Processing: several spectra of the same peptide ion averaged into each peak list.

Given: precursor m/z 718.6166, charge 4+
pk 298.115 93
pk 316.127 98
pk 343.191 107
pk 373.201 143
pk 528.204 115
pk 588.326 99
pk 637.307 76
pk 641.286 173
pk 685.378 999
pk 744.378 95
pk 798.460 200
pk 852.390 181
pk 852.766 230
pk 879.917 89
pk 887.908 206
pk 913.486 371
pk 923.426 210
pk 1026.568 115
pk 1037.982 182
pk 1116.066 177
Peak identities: y3 +PEK 373.20, y5 +SK 588.33, y6 +P 685.38, y6^2 343.19, y7 +L 798.46, y8 +D 913.49, y9 +L 1026.57, y21^2 1116.07, y21^3 744.38, y24^3 +PDI 852.77, b3 +PSM 316.13, b5 +PD 528.20, b6 +I 641.29, b12^2 637.31, b16^2 852.39, b17^2 +A 887.91, b18^2 +A 923.43, b3-18 298.12
Candidate sequences:
* PSMPDIPGIEHVIDSDAALDLPSKPEK, probability 90%
Modifications: none
Chemical formula: C126H203N31O43S
Matched intensity: 93%
Cleavages seen: 12 of 26
Stretches of unproven order: P1-M3, P4-D5, P7-V12, I13-D16, S23-K24, P25-K27

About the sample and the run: This one is from Zea mays. These are CID spectra.